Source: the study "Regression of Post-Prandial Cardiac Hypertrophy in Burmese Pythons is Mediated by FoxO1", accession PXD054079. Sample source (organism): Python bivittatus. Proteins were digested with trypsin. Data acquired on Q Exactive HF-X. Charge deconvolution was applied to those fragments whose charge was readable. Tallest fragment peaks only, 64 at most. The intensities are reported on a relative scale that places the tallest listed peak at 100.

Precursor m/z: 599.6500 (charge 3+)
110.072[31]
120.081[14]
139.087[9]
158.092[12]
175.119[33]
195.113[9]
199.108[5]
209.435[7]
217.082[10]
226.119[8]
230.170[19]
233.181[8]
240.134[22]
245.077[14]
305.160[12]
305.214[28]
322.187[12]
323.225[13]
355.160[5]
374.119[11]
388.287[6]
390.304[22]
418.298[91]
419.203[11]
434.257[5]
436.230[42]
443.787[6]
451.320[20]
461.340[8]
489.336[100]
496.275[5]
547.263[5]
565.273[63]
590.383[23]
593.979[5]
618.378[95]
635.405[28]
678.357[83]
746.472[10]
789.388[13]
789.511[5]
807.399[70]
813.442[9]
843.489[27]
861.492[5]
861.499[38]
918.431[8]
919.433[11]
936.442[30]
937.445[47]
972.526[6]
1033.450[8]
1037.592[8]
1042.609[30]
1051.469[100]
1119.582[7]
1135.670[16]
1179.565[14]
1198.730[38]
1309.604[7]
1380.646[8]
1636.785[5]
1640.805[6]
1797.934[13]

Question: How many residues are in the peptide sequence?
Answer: Residues: 12.

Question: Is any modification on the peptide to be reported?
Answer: Yes. To report: a TMTpro tag on K4.

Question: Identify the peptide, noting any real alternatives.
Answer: LAEK[TMTpro]DEEIENFR (prob. 99%)

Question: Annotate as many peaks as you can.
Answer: y8 at 1051.469, y5 at 678.357, y6 at 807.399, y4 at 565.273, y3 at 436.230, b5 at 861.499, y1 at 175.119, y7 at 936.442, intact tag at 305.214, b5-H2O at 843.489, imm. F at 120.081, int. DE at 245.077, y6-H2O at 789.388, y2 at 322.187, y2-NH3 at 305.160, y1-NH3 at 158.092, y3-NH3 at 419.203, int. DEE at 374.119, b4 at 746.472, int. DE-CO at 217.082, y8-H2O at 1033.450, y7-H2O at 918.431, b7 at 1119.582, b6-H2O at 972.526, y4-H2O at 547.263, p-NH3^3+ at 593.979

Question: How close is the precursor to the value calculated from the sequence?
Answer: By calculation the m/z is 599.6498, which means an error of +0.3 ppm.